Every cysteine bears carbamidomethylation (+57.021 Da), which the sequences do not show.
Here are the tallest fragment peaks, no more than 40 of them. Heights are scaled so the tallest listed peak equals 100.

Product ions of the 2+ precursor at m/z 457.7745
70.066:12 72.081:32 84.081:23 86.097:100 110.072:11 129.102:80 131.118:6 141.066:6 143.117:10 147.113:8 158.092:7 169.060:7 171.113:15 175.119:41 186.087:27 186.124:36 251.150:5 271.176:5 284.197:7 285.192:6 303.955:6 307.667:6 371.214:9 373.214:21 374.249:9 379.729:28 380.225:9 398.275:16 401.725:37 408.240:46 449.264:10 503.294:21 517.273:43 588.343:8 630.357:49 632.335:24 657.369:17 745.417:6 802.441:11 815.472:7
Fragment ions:
  175.119 y1 +R
  517.273 y4 +NID
  630.357 y5 +L
  379.729 y6(2+) +K
  815.472 y7 +G
  408.240 y7(2+)
  285.192 b3 +VGK
  398.275 b4 +L
  158.092 y1-NH3
  371.214 y6-NH3(2+)
  129.102 a2
  449.264 prec-NH3(2+)
  186.124 int GK
  72.081 imm(V)
  84.081 imm(K-NH3)
  86.097 imm(L/I)
Ranking: {"VGKLNIDR": "confident, 99%"}
Modified residues: none
Precursor error: -0.1 ppm
Protein match: Nebulin (Neb, A0A571BF58)
Residues: 5493-5500
Organism: Mus musculus
Observed mass: 913.534 Da
Residues whose order the peaks leave open: N5-D7

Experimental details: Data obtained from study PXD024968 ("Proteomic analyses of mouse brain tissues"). Sampled organism(s): Mus musculus. Enzyme: trypsin. How were the spectra acquired? On Q Exactive HF, using HCD.